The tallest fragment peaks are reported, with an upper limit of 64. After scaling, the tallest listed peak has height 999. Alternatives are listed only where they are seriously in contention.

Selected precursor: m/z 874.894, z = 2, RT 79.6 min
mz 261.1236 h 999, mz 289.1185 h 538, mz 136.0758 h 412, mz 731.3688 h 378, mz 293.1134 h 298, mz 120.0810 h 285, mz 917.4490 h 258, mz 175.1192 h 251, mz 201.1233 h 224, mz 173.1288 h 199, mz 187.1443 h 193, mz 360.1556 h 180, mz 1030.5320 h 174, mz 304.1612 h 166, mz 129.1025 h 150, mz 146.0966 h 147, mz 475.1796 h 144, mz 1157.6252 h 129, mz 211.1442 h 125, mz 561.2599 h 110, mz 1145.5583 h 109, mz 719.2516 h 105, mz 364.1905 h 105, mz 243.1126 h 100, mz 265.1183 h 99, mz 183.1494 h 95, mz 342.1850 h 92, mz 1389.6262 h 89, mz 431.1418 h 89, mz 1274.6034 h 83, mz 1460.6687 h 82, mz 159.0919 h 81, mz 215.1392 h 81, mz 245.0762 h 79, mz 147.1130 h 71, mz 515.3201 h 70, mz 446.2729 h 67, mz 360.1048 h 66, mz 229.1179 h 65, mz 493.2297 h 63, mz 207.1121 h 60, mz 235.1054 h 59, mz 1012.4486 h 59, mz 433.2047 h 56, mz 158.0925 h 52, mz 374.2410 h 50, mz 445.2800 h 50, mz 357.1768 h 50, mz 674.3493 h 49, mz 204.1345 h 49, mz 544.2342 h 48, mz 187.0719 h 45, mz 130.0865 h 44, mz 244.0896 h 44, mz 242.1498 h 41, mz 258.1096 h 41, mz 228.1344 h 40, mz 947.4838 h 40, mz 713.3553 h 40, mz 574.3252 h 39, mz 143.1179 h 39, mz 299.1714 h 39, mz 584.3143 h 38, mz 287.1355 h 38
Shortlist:
1. [Delta:H(2)C(2)]-DFADEDLWGIQEER (prob. 85%)
2. something unlisted (prob. 15%)
PTMs: an acetaldehyde adduct on the N-terminus; Backbone bonds with an ion: 12 of 13; From protein: Flagellar filament outer layer protein (flaA, Q73M00); Residues: 293-306; Order not shown by the fragments: D1-F2
Labelled peaks:
120.0810	F immonium
158.0925	y1-NH3
159.0919	W immonium
175.1192	y1
187.0719	int(AD)
201.1233	int(DL-CO)
229.1179	int(DL)
242.1498	int(IQ)
245.0762	int(DE)
258.1096	int(QE)
261.1236	a2
287.1355	y2-NH3
289.1185	b2
299.1714	int(GIQ)
304.1612	y2
360.1048	int(DED)
360.1556	b3
431.1418	int(ADED)
433.2047	y3
475.1796	b4
544.2342	y4-NH3
561.2599	y4
674.3493	y5
713.3553	y6-H2O
719.2516	b6
731.3688	y6
917.4490	y7
1030.5320	y8
1145.5583	y9
1274.6034	y10
1389.6262	y11
1460.6687	y12

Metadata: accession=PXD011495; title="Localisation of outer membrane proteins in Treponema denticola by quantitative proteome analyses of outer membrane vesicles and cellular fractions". The sample is from Treponema denticola ATCC 35405. Recorded for this sample: strain: ATCC 35405. Protein digestion was performed with trypsin. Recorded with HCD fragmentation (instrument: Q Exactive).